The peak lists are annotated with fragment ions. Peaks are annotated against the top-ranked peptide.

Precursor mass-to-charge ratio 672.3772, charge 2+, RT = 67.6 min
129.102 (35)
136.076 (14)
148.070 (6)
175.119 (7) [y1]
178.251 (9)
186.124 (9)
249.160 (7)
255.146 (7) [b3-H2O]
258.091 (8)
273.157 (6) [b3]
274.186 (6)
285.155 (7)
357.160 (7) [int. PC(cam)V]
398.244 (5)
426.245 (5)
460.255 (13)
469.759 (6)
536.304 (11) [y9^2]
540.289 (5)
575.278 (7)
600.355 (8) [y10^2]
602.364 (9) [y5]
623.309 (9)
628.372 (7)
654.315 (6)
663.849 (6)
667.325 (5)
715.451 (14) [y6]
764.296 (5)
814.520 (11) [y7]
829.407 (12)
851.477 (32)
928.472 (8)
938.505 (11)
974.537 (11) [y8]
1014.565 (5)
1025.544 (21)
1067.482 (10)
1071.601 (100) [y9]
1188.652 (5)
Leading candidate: SGKPC(cam)VIISLNR [almost certain, 99%]
Modified residues: carbamidomethylation on C5; Calculated mass: 1342.7391 Da; Share of listed intensity explained: 41%; Bond coverage: 7 of 11; Taxon: Caenorhabditis elegans; Precursor neutral mass: 1342.740 Da
Probably mixed in: VGYSSPLTLHDR, 2+, precursor 672.85. Ions: 540.289 (y4), 851.477 (y7), 938.505 (y8), 1025.544 (y9)

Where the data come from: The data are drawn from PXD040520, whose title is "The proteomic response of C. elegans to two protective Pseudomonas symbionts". The specimen is from Caenorhabditis elegans. Sample details: material: whole body; genotype: wild type; treatment: Escherichia coli OP50 (control); time: 12 h post L4 (young adult); medium: peptone-free medium plates. Proteolysis: trypsin. Acquisition details: instrument Orbitrap Fusion Lumos, fragmentation HCD.